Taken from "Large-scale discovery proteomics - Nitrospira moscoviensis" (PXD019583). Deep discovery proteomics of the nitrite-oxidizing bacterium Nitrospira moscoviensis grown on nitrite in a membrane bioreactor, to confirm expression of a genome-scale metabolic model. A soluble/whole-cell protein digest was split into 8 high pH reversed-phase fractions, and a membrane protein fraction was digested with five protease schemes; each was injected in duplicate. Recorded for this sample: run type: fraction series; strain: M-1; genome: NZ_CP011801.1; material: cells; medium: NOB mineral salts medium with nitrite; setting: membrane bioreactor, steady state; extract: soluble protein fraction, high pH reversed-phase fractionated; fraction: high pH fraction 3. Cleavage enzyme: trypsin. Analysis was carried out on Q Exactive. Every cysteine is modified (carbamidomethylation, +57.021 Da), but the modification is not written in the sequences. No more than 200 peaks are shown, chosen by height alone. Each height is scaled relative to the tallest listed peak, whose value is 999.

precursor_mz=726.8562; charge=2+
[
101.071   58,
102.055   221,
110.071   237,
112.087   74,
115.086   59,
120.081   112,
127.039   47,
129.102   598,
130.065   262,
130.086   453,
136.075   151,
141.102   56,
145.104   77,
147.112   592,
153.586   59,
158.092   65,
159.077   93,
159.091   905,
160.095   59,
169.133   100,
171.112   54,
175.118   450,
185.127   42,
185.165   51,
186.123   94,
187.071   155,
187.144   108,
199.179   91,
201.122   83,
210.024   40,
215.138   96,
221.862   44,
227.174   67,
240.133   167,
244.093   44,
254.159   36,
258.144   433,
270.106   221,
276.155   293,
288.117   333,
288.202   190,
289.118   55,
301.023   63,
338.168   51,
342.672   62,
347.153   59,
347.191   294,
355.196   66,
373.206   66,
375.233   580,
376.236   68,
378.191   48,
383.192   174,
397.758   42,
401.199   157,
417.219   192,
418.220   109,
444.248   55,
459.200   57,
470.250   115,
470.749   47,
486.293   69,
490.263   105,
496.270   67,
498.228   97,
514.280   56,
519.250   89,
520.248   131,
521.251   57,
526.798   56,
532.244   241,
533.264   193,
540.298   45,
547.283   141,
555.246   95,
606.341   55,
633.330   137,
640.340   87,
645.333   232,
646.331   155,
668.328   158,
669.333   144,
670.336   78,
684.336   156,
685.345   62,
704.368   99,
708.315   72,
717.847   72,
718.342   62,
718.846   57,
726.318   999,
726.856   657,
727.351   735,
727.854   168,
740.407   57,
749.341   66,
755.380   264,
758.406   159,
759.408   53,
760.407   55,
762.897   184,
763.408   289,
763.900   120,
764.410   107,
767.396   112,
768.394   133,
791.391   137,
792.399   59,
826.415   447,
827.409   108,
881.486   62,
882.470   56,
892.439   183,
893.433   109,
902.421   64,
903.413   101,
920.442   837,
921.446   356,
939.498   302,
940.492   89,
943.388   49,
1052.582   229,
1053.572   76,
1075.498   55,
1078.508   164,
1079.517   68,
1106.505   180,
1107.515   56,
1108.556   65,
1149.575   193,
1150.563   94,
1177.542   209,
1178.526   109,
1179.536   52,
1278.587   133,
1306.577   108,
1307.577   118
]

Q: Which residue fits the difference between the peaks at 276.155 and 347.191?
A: Spacing 71.036 -> alanine (A), residue mass 71.037.

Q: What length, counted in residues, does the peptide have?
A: Its length is 12 residues.

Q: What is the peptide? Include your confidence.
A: RAYEIASEWAEK [99%]

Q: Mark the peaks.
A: 102.055: imm. E; 112.087: imm. R-NH3; 129.102: y1-H2O+; 130.086: y1-NH3+; 136.075: imm. Y; 147.112: y1+; 159.091: imm. W; 160.095: imm. W isotope; 258.144: y2-H2O+; 270.106: internal ASE-H2O; 276.155: y2+; 288.117: internal ASE; 289.118: internal ASE isotope; 347.191: y3+; 401.199: internal EIAS; 520.248: b4+; 521.251: b4+ isotope; 533.264: y4+; 633.330: b5+; 704.368: b6+; 717.847: p-H2O++; 718.342: p-H2O++ isotope; 718.846: p-H2O++ 2nd isotope; 726.856: p++; 749.341: y6+; 763.408: a7+; 764.410: a7+ isotope; 791.391: b7+; 792.399: b7+ isotope; 892.439: a8+; 902.421: b8-H2O+; 903.413: b8-NH3+; 920.442: b8+; 921.446: b8+ isotope; 1106.505: b9+; 1107.515: b9+ isotope; 1177.542: b10+; 1278.587: y11-H2O+; 1306.577: b11+; 1307.577: b11+ isotope

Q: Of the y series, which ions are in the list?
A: y1, y2, y3, y4 and y6.